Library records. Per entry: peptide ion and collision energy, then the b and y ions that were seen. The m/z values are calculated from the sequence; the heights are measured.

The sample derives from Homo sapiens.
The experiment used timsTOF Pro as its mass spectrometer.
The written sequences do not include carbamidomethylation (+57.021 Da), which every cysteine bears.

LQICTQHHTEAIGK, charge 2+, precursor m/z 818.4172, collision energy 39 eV
	242.150 = 908 b2
	317.218 = 799 y3
	355.234 = 963 b3
	388.255 = 236 y4
	515.265 = 436 b4
	618.346 = 400 y6
	755.405 = 999 y7
	881.430 = 854 b7
	892.464 = 854 y8
	1119.536 = 218 b9
	1248.579 = 618 b10
	1281.600 = 400 y11

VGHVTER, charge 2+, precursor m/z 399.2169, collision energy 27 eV
	294.156 = 290 b3
	304.162 = 139 y2
	393.224 = 223 b4
	405.209 = 883 y3
	504.278 = 999 y4
	623.315 = 51 b6
	641.337 = 105 y5
	698.358 = 287 y6

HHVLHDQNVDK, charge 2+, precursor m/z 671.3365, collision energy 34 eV
	262.140 = 849 y2
	275.125 = 549 b2
	374.194 = 833 b3
	475.251 = 949 y4
	487.278 = 982 b4
	603.310 = 516 y5
	624.336 = 466 b5
	718.337 = 216 y6
	739.363 = 649 b6
	855.396 = 200 y7
	968.480 = 450 y8
	1067.548 = 999 y9

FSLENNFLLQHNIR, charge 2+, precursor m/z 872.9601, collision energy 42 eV
	235.108 = 95 b2
	348.192 = 311 b3
	402.246 = 476 y3
	477.234 = 193 b4
	539.305 = 999 y4
	591.277 = 159 b5
	667.363 = 568 y5
	705.320 = 339 b6
	780.448 = 396 y6
	852.389 = 171 b7
	893.532 = 336 y7
	965.473 = 212 b8
	1040.600 = 168 y8
	1078.557 = 35 b9
	1154.643 = 349 y9
	1206.615 = 73 b10
	1268.686 = 140 y10
	1397.728 = 82 y11
	1457.717 = 203 b12
	1510.812 = 79 y12